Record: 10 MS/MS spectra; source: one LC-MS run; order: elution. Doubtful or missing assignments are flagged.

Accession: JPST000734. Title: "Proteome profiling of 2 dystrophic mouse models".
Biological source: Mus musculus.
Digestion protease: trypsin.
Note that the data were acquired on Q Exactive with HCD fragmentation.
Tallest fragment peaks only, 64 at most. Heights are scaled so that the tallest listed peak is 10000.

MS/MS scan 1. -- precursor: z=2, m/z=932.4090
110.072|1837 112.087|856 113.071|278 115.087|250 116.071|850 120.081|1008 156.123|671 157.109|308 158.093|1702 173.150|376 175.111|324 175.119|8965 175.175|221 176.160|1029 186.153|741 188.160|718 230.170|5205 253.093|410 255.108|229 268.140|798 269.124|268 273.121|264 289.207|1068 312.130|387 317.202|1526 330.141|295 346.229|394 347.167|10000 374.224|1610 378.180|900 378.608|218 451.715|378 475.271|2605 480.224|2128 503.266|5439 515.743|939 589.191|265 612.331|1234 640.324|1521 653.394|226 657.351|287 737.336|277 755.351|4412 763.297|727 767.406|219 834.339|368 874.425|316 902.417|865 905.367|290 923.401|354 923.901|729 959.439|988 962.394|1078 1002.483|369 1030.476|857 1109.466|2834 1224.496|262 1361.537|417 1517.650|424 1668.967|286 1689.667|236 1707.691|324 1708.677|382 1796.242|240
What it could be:
1. [TMT6plex]-SGEHDFGAAFDGD[Dehydrated]GDR: 45%
2. [TMT6plex]-SGEHDFGAAFD[Dehydrated]GDGDR: 45%
Positional isomers that this scan does not fully resolve.
From protein: Phosphoglucomutase-1 (Pgm1, Q9D0F9) | Location: 278-293
Annotation, taking the likeliest candidate: 175.119 = y1, 347.167 = y3, 763.297 = y7, 834.339 = y8, 905.367 = y9, 962.394 = y10, 1109.466 = y11, 1224.496 = y12, 1361.537 = y13, 317.202 = b1, 374.224 = b2, 503.266 = b3, 640.324 = b4, 755.351 = b5, 902.417 = b6, 959.439 = b7, 1030.476 = b8, 515.743 = b8²⁺, 1517.650 = b13, 157.109 = y1-H2O, 158.093 = y1-NH3, 273.121 = y2-NH3, 330.141 = y3-NH3, 737.336 = b5-H2O, 289.207 = a1, 346.229 = a2, 475.271 = a3, 612.331 = a4, 874.425 = a6, 1002.483 = a8, 923.401 = prec-H2O²⁺, 923.901 = prec-NH3²⁺, 253.093 = int HD, 110.072 = imm. H, 112.087 = imm. R-NH3, 120.081 = imm. F, 230.170 = intact tag

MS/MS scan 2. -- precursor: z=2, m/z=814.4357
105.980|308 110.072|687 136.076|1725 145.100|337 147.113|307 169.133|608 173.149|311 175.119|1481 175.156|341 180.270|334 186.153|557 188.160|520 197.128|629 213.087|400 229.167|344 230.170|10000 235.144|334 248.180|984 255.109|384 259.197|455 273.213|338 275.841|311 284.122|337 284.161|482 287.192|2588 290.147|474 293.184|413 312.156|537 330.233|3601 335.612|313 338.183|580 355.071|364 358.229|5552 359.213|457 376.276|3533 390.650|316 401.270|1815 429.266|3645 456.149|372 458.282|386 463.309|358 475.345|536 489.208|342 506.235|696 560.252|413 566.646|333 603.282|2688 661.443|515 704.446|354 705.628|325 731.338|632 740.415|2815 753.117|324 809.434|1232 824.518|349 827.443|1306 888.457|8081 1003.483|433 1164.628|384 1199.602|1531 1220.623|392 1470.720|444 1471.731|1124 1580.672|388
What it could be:
1. [TMT6plex]-GAAPVDSPVVYAD[Dehydrated]R: 85%
Chemical formula: C70[13C]4H115N18[15N]O22 | Backbone bonds with an ion: 8 of 13 | From protein: LIM and cysteine-rich domains protein 1 (Lmcd1, Q8VEE1) | Location: 248-261
Annotation: 175.119 = y1, 506.235 = y4, 888.457 = y8, 1003.483 = y9, 1199.602 = y11, 287.192 = b1, 358.229 = b2, 429.266 = b3, 740.415 = b6, 827.443 = b7, 255.109 = y2-NH3, 489.208 = y4-NH3, 809.434 = b7-H2O, 259.197 = a1, 330.233 = a2, 401.270 = a3, 169.133 = int PV-CO, 197.128 = int PV, 284.161 = int SPV, 312.156 = int PVD, 136.076 = imm. Y, 230.170 = intact tag

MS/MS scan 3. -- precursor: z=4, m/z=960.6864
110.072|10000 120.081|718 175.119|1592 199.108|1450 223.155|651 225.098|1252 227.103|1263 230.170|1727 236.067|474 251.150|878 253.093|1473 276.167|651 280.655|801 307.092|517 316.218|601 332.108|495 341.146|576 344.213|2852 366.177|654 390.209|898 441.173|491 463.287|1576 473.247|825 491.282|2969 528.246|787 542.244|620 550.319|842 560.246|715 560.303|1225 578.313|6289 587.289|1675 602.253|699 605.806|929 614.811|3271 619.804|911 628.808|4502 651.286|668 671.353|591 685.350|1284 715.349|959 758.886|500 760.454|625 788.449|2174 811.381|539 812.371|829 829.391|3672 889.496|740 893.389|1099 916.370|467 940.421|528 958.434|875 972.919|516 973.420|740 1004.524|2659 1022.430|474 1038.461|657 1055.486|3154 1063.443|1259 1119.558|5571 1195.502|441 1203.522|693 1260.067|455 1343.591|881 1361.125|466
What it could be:
1. [TMT6plex]-NFSPLTDDHLFQADRENSDSSNPENQNM[Oxidation]NTR with an M+1 precursor: 95%
Chemical formula: C154[13C]4H241N48[15N]O61S | Backbone bonds with an ion: 18 of 30 | From protein: Protein phosphatase 1 regulatory subunit 3A (Ppp1r3a, Q99MR9) | Location: 597-627
Annotation: 175.119 = y1, 276.167 = y2, 390.209 = y3, 651.286 = y5, 893.389 = y7, 1022.430 = y8, 560.246 = y9²⁺, 344.213 = b1, 491.282 = b2, 578.313 = b3, 788.449 = b5, 889.496 = b6, 1004.524 = b7, 1119.558 = b8, 628.808 = b9²⁺, 685.350 = b10²⁺, 758.886 = b11²⁺, 811.381 = b19³⁺, 473.247 = y4-CH4SO, 587.289 = y5-CH4SO, 715.349 = y6-CH4SO, 829.391 = y7-CH4SO, 958.434 = y8-CH4SO, 1055.486 = y9-CH4SO, 528.246 = y9-CH4SO²⁺, 1343.591 = y12-CH4SO, 560.303 = b3-H2O, 619.804 = b9-H2O²⁺, 316.218 = a1, 463.287 = a2, 550.319 = a3, 760.454 = a5, 199.108 = int PE-CO, 223.155 = int HL-CO, 225.098 = int DH-CO, 227.103 = int PE, 251.150 = int HL, 253.093 = int DH, 332.108 = int TDD, 341.146 = int NPE, 366.177 = int DHL, 542.244 = int PLTDD, 110.072 = imm. H, 120.081 = imm. F, 230.170 = intact tag

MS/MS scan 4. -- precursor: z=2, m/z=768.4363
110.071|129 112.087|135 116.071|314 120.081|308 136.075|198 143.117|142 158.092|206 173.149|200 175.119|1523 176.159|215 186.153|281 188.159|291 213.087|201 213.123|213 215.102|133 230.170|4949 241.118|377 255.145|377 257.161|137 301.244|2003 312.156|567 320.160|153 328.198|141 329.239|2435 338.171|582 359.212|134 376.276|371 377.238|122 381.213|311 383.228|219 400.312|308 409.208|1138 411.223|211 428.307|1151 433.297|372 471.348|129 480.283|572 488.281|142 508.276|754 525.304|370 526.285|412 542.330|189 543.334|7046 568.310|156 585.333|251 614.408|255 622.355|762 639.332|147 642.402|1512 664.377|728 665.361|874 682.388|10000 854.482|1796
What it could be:
1. [TMT6plex]-VVDVPDPPE[Methyl]AVR: 90%
Chemical formula: C66[13C]4H115N16[15N]O21 | Backbone bonds with an ion: 8 of 11 | From protein: Myosin-binding protein C, fast-type (Mybpc2, Q5XKE0) | Location: 630-641
Annotation: 175.119 = y1, 488.281 = y4, 585.333 = y5, 682.388 = y6, 329.239 = b1, 428.307 = b2, 543.334 = b3, 642.402 = b4, 854.482 = b6, 158.092 = y1-NH3, 257.161 = y2-NH3, 328.198 = y3-NH3, 568.310 = y5-NH3, 664.377 = y6-H2O, 665.361 = y6-NH3, 301.244 = a1, 400.312 = a2, 614.408 = a4, 213.087 = int PD, 213.123 = int PE[Methyl]-CO, 215.102 = int VD, 241.118 = int PE[Methyl], 312.156 = int DVP, 320.160 = int PPE[Methyl]-H2O, 338.171 = int PPE[Methyl], 409.208 = int VPDP, 411.223 = int VDVP, 508.276 = int PPE[Methyl]AV, 112.087 = imm. R-NH3, 230.170 = intact tag

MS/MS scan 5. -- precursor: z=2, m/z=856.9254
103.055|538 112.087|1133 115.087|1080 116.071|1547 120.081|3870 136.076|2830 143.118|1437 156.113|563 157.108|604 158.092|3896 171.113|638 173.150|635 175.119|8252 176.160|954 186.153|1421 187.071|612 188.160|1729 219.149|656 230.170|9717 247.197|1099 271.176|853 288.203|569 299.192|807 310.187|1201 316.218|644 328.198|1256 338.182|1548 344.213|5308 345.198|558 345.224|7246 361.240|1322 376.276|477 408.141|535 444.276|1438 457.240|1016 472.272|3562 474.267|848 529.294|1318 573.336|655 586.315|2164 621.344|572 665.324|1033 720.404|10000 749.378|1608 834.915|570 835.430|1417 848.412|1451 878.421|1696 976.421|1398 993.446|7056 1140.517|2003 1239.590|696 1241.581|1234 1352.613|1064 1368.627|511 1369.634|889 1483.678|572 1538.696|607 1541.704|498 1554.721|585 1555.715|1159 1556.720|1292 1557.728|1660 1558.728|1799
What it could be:
1. [TMT6plex]-DTGT[Dehydrated]YEDFVEGLR: 35%
2. [TMT6plex]-DT[Dehydrated]GTYEDFVEGLR: 35%
3. [TMT6plex]-D[Dehydrated]TGTYEDFVEGLR: 10%
Positional isomers that this scan does not fully resolve.
From protein: Myosin light chain 3 (Myl3, P09542) | Location: 135-147
Annotation, taking the likeliest candidate: 175.119 = y1, 288.203 = y2, 345.224 = y3, 474.267 = y4, 573.336 = y5, 720.404 = y6, 835.430 = y7, 345.198 = b1, 586.315 = b4, 749.378 = b5, 878.421 = b6, 993.446 = b7, 1140.517 = b8, 1239.590 = b9, 1368.627 = b10, 1538.696 = b12, 157.108 = y1-H2O, 158.092 = y1-NH3, 271.176 = y2-NH3, 328.198 = y3-NH3, 457.240 = y4-NH3, 848.412 = prec-NH3²⁺, 143.118 = int GL-CO, 171.113 = int GL, 187.071 = int EG, 408.141 = int YED, 112.087 = imm. R-NH3, 120.081 = imm. F, 136.076 = imm. Y, 230.170 = intact tag

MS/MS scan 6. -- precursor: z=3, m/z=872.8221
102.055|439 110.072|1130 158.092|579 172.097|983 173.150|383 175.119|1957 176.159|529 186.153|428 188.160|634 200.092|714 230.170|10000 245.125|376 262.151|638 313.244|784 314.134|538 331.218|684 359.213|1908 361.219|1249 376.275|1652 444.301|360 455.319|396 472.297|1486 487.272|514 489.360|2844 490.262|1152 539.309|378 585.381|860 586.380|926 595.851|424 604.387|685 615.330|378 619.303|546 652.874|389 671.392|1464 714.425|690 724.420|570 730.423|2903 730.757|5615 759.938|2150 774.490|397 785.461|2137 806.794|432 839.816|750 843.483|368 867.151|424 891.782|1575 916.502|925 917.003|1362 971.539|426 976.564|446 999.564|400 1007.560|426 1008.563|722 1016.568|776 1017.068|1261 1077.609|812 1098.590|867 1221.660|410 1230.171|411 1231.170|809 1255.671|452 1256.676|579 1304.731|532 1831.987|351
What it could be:
1. [TMT6plex]-VIDK[Succinyl]PTDTLNITK[TMT6plex]EEVSR: 90%
Chemical formula: C108[13C]8H196N26[15N]2O39 | Backbone bonds with an ion: 11 of 17 | From protein: Titin (Ttn, A2ASS6) | Location: 17227-17244
Annotation: 175.119 = y1, 262.151 = y2, 361.219 = y3, 490.262 = y4, 619.303 = y5, 976.564 = y6, 1077.609 = y7, 539.309 = y7²⁺, 595.851 = y8²⁺, 1304.731 = y9, 652.874 = y9²⁺, 759.938 = y11²⁺, 1831.987 = y14, 916.502 = y14²⁺, 785.461 = b4, 1098.590 = b7, 158.092 = y1-NH3, 245.125 = y2-NH3, 867.151 = prec-NH3³⁺, 314.134 = int PTD, 102.055 = imm. E, 230.170 = intact tag, 917.003 = y14²⁺+i

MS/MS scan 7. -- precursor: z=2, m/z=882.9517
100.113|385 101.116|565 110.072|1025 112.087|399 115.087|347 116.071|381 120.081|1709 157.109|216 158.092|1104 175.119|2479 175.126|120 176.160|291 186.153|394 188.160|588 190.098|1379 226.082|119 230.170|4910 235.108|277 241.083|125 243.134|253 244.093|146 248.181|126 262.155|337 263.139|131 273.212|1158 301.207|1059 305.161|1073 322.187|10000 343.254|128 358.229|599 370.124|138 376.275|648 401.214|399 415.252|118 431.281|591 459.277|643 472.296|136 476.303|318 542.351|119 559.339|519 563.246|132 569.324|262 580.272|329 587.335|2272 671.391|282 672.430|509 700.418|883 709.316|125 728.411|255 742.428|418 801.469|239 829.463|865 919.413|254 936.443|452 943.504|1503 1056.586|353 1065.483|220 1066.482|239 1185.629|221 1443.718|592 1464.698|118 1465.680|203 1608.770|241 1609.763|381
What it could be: none found

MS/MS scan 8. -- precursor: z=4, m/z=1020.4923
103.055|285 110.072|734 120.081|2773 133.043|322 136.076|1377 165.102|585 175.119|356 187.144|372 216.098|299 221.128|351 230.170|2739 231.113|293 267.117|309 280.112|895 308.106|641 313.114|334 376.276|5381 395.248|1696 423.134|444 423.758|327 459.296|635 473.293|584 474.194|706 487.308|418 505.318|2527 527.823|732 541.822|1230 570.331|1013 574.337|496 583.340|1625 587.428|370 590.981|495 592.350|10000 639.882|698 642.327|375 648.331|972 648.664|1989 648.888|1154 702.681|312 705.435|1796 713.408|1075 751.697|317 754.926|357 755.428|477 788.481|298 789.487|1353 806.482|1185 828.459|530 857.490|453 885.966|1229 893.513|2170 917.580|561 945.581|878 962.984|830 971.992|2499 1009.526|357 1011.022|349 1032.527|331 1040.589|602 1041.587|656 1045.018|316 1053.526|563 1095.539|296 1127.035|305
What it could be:
1. [TMT6plex]-K[TMT6plex]SDGVHTIETEDGDYM[Oxidation]FC[Carbamidomethyl]FDNTFSTISEK[TMT6plex] with an M+2 precursor: 98%
Chemical formula: C169[13C]12H273N38[15N]3O61S2 | Backbone bonds with an ion: 19 of 28 | From protein: Transmembrane emp24 domain-containing protein 5 (Tmed5, Q9CXE7) | Location: 90-118
Annotation: 376.276 = y1, 505.318 = y2, 592.350 = y3, 705.435 = y4, 806.482 = y5, 893.513 = y6, 1040.589 = y7, 587.428 = b1, 789.487 = b3, 395.248 = b3²⁺, 423.758 = b4²⁺, 945.581 = b5, 473.293 = b5²⁺, 541.822 = b6²⁺, 648.888 = b8²⁺, 713.408 = b9²⁺, 828.459 = b11²⁺, 885.966 = b12²⁺, 590.981 = b12³⁺, 971.992 = b14²⁺, 648.331 = b14³⁺, 1053.526 = b15²⁺, 702.681 = b15³⁺, 1127.035 = b16²⁺, 751.697 = b16³⁺, 487.308 = y2-H2O, 574.337 = y3-H2O, 583.340 = b7-H2O²⁺, 639.882 = b8-H2O²⁺, 754.926 = b10-H2O²⁺, 962.984 = b14-H2O²⁺, 1045.018 = b15-NH3²⁺, 917.580 = a5, 216.098 = int NT, 280.112 = int FC[Carbamidomethyl]-CO, 308.106 = int FC[Carbamidomethyl], 423.134 = int C[Carbamidomethyl]FD, 110.072 = imm. H, 120.081 = imm. F, 133.043 = imm. C(cam), 136.076 = imm. Y, 230.170 = intact tag, 648.664 = b14³⁺+i, 755.428 = b10-H2O²⁺+i, 1041.587 = y7+i

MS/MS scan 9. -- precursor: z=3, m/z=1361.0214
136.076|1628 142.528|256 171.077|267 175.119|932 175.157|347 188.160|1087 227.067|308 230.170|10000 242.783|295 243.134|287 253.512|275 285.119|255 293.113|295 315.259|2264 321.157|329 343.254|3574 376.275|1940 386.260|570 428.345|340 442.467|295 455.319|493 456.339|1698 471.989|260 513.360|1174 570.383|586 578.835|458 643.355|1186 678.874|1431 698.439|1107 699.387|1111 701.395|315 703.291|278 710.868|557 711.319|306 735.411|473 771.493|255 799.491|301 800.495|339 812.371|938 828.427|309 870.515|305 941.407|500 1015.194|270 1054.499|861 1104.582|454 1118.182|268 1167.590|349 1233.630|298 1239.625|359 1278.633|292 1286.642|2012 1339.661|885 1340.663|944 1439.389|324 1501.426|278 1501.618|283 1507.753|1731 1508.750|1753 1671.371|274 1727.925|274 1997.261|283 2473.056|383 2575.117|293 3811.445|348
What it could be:
1. [TMT6plex]-LLGGQTSYQSAGDPK[TMT6plex]EDELYETAIIETNC[Carbamidomethyl]VYR with an M+2 precursor: 90%
Chemical formula: C172[13C]8H282N42[15N]2O61S | Backbone bonds with an ion: 14 of 31 | From protein: Supervillin (Svil, Q8K4L3) | Location: 1492-1523
Annotation: 175.119 = y1, 711.319 = y5, 812.371 = y6, 941.407 = y7, 1054.499 = y8, 1167.590 = y9, 1339.661 = y11, 1286.642 = y19²⁺, 343.254 = b1, 456.339 = b2, 513.360 = b3, 570.383 = b4, 698.439 = b5, 799.491 = b6, 1507.753 = b13, 321.157 = y2-NH3, 315.259 = a1, 428.345 = a2, 771.493 = a6, 243.134 = int EL, 293.113 = int YE, 455.319 = int PK[TMT6plex], 699.387 = int DPK[TMT6plex]E, 828.427 = int PK[TMT6plex]EDE, 136.076 = imm. Y, 230.170 = intact tag, 800.495 = b6+i, 1340.663 = y11+i, 1508.750 = b13+i

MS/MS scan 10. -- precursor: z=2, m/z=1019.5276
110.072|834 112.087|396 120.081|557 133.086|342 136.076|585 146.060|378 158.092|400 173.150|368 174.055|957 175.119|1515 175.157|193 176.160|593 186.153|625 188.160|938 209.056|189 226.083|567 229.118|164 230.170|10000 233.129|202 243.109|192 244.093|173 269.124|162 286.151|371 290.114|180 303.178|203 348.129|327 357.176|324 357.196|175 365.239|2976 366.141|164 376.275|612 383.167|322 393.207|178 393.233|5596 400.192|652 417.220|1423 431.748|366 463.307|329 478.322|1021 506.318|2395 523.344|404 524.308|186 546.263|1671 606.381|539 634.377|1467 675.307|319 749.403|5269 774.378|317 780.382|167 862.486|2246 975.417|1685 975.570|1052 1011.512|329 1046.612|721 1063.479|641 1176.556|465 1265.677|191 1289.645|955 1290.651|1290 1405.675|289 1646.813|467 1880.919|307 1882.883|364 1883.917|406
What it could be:
1. [TMT6plex]-YLQDLLAW[Dioxidation]VEENQR: 90%
Chemical formula: C88[13C]4H141N22[15N]O29 | Backbone bonds with an ion: 13 of 13 | From protein: Plectin (Plec, Q9QXS1) | Location: 669-682
Annotation: 175.119 = y1, 303.178 = y2, 417.220 = y3, 546.263 = y4, 675.307 = y5, 774.378 = y6, 1063.479 = y8, 1176.556 = y9, 1289.645 = y10, 393.233 = b1, 506.318 = b2, 634.377 = b3, 749.403 = b4, 862.486 = b5, 975.570 = b6, 1046.612 = b7, 158.092 = y1-NH3, 286.151 = y2-NH3, 400.192 = y3-NH3, 975.417 = y7-NH3, 365.239 = a1, 478.322 = a2, 606.381 = a3, 229.118 = int DL, 243.109 = int NQ, 244.093 = int QD, 290.114 = int AW[Dioxidation], 357.176 = int LQD, 112.087 = imm. R-NH3, 136.076 = imm. Y, 230.170 = intact tag, 1290.651 = y10+i